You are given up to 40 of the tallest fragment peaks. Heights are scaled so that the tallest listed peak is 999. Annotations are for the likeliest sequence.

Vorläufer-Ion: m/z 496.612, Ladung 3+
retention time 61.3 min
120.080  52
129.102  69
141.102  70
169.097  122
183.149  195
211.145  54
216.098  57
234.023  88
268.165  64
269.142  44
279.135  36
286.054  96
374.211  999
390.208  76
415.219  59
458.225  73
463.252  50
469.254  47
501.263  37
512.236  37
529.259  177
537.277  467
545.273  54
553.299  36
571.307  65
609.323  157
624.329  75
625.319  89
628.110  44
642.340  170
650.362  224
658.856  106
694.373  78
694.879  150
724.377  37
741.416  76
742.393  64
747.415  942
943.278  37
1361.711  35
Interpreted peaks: 374.211 y6++, 747.415 y6, 537.277 y4, 650.362 y5, 183.149 internal PI-CO, 642.340 b6, 625.319 b6-NH3, 741.416 b7, 390.208 y3, 624.329 b6-H2O, 458.225 b4, 571.307 b5, 268.165 internal AVP, 415.219 internal TELA, 216.098 internal NT, 211.145 internal PI, 120.080 imm(F), 269.142 y4++, 553.299 b5-H2O
Likeliest peptide: INTELAVPIFQSR - 0.99
Modifications: none; Molecular formula: C67H110N18O20; Theoretical neutral mass: 1486.8144 Da; Intensity explained: 71%; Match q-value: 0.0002; Precursor neutral mass: 1486.814 Da; Residues whose order the peaks leave open: I1-E4, Q11-R13

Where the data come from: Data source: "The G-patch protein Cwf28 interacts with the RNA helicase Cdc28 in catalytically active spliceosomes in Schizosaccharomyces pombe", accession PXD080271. The sample was obtained from Schizosaccharomyces pombe. The study asks which proteins associate with the essential fission yeast G-patch protein Cwf28, to place it within the spliceosome. Native Cwf28-containing complexes were isolated by tandem affinity purification from a TAP-tagged strain and identified by LC-MS/MS. Two biological replicates were each measured in technical duplicate, with no control pulldown. Conditions of this sample: strain: h- cwf28-TAP::KanMX4; genotype: Cwf28 C-terminally TAP-tagged; material: tandem affinity purification eluate from cells; treatment: bait: Cwf28-TAP; medium: YE + 5S, 32 °C; extract: tandem affinity purification, tryptic digest. enzyme=trypsin. These are HCD spectra acquired on LTQ Orbitrap Elite.